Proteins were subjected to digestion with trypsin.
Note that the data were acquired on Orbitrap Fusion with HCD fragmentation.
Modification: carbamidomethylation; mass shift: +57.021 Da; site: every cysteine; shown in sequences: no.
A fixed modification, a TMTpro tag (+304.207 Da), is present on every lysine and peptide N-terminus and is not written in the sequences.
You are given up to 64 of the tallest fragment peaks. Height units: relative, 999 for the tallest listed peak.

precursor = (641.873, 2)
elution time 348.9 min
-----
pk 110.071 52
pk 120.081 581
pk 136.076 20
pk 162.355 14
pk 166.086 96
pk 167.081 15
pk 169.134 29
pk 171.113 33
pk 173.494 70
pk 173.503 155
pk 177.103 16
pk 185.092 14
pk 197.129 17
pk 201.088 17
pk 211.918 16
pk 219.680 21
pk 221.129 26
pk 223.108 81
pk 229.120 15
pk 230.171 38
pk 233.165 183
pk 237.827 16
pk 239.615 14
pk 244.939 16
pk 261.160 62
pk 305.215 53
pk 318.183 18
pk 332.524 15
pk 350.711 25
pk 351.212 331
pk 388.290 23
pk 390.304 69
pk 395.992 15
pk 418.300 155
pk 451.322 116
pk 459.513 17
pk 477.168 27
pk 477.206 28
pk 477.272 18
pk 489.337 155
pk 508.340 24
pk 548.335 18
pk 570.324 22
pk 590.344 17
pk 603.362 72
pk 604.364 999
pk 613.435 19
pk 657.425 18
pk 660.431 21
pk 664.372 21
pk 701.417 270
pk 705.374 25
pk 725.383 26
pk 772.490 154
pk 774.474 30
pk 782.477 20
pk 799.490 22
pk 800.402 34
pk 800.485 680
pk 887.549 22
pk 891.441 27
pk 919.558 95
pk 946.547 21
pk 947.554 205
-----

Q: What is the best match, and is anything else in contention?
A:
* LADPVFIGF: 99%

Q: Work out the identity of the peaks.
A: 166.09 is y1; 223.11 is y2; 418.30 is b1; 489.34 is b2; 604.36 is b3; 701.42 is b4; 800.49 is b5; 947.55 is b6; 318.18 is y3-H2O; 782.48 is b5-H2O; 390.30 is a1; 772.49 is a5; 919.56 is a6; 169.13 is PV-CO internal; 171.11 is IG internal; 197.13 is PV internal; 233.17 is FI-CO internal; 261.16 is FI internal; 120.08 is F immonium; 305.22 is cleaved tag

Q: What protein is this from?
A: UDP-N-acetylhexosamine pyrophosphorylase-like protein 1 (Uap1l1, Q3TW96), residues 262 to 270.

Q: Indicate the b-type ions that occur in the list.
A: b1, b2, b3, b4, b5 and b6.